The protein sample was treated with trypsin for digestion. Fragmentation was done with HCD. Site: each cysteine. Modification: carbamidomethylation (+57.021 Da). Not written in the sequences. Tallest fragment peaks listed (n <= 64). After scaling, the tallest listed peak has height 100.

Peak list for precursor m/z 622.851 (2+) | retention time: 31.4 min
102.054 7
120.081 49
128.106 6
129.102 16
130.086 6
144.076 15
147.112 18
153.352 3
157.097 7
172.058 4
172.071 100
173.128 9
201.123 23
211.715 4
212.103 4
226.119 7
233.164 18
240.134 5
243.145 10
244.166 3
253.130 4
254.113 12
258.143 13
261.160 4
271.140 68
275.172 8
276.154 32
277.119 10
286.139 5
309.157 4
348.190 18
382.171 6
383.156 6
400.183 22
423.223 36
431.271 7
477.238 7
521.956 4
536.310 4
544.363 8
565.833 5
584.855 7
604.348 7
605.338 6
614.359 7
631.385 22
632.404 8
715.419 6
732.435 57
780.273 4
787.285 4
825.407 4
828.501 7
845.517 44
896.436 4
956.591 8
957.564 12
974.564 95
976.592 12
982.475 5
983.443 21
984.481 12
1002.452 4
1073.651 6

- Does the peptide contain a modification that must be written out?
  No modification to report.

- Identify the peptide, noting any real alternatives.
  #1 NGVELTSLRQK (very strong)

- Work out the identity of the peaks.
  E immonium 102.054, y1-H2O 129.102, y1-NH3 130.086, a2 144.076, y1 147.112, internal GV 157.097, b2 172.071, internal SL-CO 173.128, internal SL 201.123, a3 243.145, b3-H2O 253.130, b3-NH3 254.113, y2-NH3 258.143, b3 271.140, y2 275.172, internal GVE 286.139, b4-H2O 382.171, b4-NH3 383.156, b4 400.183, y3 431.271, y4 544.363, y10++ 565.833, y5-NH3 614.359, y5 631.385, y6-NH3 715.419, y6 732.435, y7-NH3 828.501, y7 845.517, y8 974.564